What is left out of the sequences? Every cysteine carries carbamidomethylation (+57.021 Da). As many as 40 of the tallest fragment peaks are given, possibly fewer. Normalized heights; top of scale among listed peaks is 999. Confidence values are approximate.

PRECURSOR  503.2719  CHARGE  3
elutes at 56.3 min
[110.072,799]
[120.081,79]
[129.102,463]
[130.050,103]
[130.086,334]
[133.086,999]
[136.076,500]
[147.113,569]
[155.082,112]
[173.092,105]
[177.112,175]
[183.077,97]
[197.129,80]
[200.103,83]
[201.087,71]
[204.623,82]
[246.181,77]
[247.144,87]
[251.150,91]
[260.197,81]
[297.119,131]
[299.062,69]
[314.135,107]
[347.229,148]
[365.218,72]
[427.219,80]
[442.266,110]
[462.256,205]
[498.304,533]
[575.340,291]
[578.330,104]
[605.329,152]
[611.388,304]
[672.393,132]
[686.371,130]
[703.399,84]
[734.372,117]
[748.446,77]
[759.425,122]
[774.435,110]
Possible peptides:
#1 KIAEYEAQIDSLK: 0.99
Modifications: none; Chemical formula: C67H110N16O23; Precursor mass error: +0.6 ppm; Share of listed intensity explained: 41%; Bonds covered: 9 of 12; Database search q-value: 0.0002; Precursor neutral mass: 1506.794 Da
Ion assignments:
mz,ion
129.102,y1-H2O
130.086,y1-NH3
136.076,Y immonium
147.113,y1
260.197,y2
347.229,y3
442.266,b4
462.256,y4
575.340,y5
605.329,b5
686.371,y6-NH3
703.399,y6
734.372,b6
774.435,y7
Likely co-fragmented peptide: RLIDLHSPSEIVK (3+), giving y2 246.181, b4 498.304, b5 611.388, y6 672.393, b6 748.446, y7 759.425

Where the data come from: Digestion was done with trypsin. Data were collected on Q Exactive.